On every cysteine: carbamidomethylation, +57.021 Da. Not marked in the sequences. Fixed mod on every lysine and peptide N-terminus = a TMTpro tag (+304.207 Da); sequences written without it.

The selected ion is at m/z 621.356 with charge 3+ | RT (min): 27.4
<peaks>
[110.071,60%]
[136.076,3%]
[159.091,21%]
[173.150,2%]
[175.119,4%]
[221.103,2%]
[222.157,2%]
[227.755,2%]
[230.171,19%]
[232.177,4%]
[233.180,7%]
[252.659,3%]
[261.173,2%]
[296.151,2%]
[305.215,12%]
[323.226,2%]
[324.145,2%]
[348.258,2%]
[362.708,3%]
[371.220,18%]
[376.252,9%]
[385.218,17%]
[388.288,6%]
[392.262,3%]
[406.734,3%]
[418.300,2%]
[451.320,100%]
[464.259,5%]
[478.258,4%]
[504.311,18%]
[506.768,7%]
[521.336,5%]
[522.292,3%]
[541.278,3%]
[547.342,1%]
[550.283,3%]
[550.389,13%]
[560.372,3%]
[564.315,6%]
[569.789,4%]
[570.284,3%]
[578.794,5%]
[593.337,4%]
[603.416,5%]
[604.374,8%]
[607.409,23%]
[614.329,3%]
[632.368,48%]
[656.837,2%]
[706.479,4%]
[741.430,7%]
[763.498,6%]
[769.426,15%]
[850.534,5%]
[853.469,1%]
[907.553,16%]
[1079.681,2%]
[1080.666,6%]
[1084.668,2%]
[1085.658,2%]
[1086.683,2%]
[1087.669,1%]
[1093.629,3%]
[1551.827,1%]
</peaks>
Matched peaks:
110.071: imm H
159.091: imm W
296.151: HW-CO internal
305.215: cleaved tag
324.145: HW internal
348.258: a(1)
376.252: b(1)
385.218: b(4) 2+
451.320: y(1)
478.258: b(5) 2+
504.311: b(2)
506.768: b(6) 2+
541.278: b(7)-H2O 2+
550.283: b(7) 2+
550.389: y(2)
569.789: b(8)-H2O 2+
570.284: b(8)-NH3 2+
578.794: b(8) 2+
604.374: a(3)
607.409: y(3)
632.368: b(3)
656.837: b(10) 2+
706.479: y(4)
741.430: a(4)
763.498: y(5)
769.426: b(4)
850.534: y(6)
907.553: y(7)
1093.629: y(8)
Peptide: AQQHWGSGVGVK
Conf.: 0.99
Modified residues: only the fixed ones
Theoretical neutral mass: 1861.0456 Da
Bond coverage: 11 of 11
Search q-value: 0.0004
From protein: DNA polymerase delta subunit 2 (POLD2, P49005)
Position in protein: 69-80
Taxon: Homo sapiens
Precursor neutral mass: 1861.046 Da
Order not shown by the fragments: none

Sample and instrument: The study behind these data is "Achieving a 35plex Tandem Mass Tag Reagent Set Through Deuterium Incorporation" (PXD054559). Sample source (organism): Homo sapiens. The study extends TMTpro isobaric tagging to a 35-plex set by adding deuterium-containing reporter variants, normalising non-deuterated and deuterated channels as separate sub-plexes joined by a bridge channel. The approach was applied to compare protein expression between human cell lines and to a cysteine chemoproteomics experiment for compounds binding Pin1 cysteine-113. Recorded for this sample: material: cells. The digestion used trypsin. MS/MS fragmentation: HCD.